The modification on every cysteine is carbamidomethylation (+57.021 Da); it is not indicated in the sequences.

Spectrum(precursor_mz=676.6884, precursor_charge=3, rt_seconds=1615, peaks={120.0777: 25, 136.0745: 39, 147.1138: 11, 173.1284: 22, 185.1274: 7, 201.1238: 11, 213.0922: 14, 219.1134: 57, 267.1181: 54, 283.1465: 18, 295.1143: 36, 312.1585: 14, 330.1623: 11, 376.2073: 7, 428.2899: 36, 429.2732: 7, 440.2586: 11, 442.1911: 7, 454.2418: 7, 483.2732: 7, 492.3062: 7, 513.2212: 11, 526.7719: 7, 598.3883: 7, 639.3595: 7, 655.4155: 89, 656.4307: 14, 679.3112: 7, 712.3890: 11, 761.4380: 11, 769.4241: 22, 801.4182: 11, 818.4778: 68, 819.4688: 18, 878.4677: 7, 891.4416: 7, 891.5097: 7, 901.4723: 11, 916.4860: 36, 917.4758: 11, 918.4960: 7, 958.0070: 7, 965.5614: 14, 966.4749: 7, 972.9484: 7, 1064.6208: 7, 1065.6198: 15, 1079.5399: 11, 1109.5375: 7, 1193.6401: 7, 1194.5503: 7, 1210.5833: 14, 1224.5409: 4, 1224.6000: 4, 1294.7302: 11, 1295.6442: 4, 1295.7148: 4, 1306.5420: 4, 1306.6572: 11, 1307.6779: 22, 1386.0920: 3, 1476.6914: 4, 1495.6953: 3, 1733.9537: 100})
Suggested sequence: YMPDVKTEVFYGGIPIAK, 99%
Modifications: none; Mass error: -0.2 ppm; Share of listed intensity explained: 51%; Backbone bonds with an ion: 10 of 17; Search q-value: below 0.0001
Peaks accounted for: 1733.9537 -> y16; 655.4155 -> y7; 818.4778 -> y8; 267.1181 -> a2; 136.0745 -> imm(Y); 295.1143 -> b2; 428.2899 -> y4; 312.1585 -> int(PDV); 965.5614 -> y9; 1210.5833 -> b10; 147.1138 -> y1; 201.1238 -> y2-NH3; 761.4380 -> y14(2+); 185.1274 -> int(IA); 483.2732 -> y9(2+); 598.3883 -> y6; 1064.6208 -> y10; 1193.6401 -> y11

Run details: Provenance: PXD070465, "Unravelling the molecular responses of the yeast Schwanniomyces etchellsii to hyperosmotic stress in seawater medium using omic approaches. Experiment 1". Conditions of this sample: organism: Schwanniomyces etchellsii; strain: CECT 11406; material: yeast cells. enzyme=trypsin. The peptides were measured on TripleTOF 6600+.